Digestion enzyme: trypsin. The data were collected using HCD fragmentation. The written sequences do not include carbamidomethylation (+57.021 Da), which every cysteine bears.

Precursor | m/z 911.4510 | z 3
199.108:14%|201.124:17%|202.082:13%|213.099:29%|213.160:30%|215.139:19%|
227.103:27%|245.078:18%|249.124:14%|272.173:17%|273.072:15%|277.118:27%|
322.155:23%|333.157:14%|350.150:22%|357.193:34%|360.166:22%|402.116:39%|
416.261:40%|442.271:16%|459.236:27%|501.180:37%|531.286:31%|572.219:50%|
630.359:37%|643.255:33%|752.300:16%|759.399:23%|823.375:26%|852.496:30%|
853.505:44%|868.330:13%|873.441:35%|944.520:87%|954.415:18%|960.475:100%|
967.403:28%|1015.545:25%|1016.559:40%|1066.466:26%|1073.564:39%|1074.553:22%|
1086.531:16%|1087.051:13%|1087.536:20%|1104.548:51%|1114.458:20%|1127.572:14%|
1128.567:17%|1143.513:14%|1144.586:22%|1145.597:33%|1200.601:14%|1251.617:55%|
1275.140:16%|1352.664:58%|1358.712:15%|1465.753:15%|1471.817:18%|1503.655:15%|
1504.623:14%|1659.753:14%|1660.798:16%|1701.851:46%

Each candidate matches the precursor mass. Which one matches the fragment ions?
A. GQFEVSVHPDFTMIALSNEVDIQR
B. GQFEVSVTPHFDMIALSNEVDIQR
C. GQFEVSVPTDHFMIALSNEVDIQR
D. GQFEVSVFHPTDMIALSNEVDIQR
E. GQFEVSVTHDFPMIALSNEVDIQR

Choice D (GQFEVSVFHPTDMIALSNEVDIQR). Totals of matched b and y ions: 12 for A, 12 for B, 12 for C, 14 for D and 12 for E.

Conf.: very high, 99%
Explained peaks: {"y8+": 960.475, "y15+": 1701.851, "y3+": 416.261, "y9+": 1073.564, "y5+": 630.359, "y7+": 873.441, "y4+": 531.286, "y6+": 759.399, "y10+": 1144.586, "b10+": 1128.567, "y19++": 1086.531, "y10-NH3+": 1127.572, "y21++": 1200.601, "b15+": 1659.753, "b3+": 333.157}